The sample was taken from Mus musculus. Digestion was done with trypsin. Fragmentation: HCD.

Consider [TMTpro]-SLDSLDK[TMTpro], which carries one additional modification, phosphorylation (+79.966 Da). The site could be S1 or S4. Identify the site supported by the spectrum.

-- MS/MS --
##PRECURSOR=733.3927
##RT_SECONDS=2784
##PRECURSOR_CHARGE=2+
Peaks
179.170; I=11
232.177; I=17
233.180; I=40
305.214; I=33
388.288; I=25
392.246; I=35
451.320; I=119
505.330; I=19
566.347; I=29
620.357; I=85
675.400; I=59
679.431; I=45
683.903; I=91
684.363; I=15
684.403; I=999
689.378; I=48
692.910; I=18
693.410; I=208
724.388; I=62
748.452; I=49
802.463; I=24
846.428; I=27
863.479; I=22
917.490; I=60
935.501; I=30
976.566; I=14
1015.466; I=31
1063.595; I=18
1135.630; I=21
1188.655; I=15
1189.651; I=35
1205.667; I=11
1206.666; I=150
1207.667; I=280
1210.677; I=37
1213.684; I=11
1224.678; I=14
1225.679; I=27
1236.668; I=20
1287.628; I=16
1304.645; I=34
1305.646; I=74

The site turns out to be S4: [TMTpro]-SLDS[Phospho]LDK[TMTpro]. Supporting ion data: b1 at 392.246, b3 at 620.357 and y4 at 846.428. Fit: S4, not S1.

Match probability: 0.95
Ion assignments:
ion	m/z
intact tag	305.21
b1	392.25
y1	451.32
b2	505.33
y2	566.35
b3	620.36
y3	679.43
precursor-H3PO4++	684.40
b4-H3PO4	689.38
precursor-H2O++	724.39
y4-H3PO4	748.45
b5-H3PO4	802.46
y4	846.43
y5-H3PO4	863.48
b6-H3PO4	917.49
y6-H3PO4	976.57
b6	1015.47